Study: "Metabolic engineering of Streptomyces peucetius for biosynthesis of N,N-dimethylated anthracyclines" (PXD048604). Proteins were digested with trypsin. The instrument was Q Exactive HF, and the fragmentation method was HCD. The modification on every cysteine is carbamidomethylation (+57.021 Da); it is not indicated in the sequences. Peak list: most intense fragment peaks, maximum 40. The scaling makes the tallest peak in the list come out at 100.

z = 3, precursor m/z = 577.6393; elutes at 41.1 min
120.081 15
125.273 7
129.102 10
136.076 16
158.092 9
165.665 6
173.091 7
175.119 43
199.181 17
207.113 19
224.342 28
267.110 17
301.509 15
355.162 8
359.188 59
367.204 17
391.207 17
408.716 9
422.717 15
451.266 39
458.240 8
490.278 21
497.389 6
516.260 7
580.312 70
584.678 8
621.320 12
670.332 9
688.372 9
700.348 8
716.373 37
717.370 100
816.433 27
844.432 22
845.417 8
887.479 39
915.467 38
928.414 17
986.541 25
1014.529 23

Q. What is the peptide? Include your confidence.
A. SFRVPEQAVHEYLR
Confidence: 99%

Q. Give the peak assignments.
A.
120.081 → immonium F
136.076 → immonium Y
158.092 → y1-NH3
175.119 → y1
207.113 → a2
267.110 → int(HE)
355.162 → int(PEQ)
359.188 → y5(2+)
391.207 → b3
408.716 → y6(2+)
422.717 → b7(2+)
451.266 → y3
458.240 → b8(2+)
490.278 → b4
580.312 → y4
621.320 → y10(2+)
700.348 → y5-NH3
716.373 → b6
717.370 → y5
816.433 → y6
844.432 → b7
887.479 → y7
915.467 → b8
986.541 → a9
1014.529 → b9

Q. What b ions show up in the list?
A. b3, b4, b6, b7, b8 and b9.

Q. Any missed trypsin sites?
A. Yes, 1; the enzyme did not cut after R3.

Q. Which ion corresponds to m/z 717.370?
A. m/z 717.370 represents y5, namely the last 5 residues (HEYLR), charge 1+.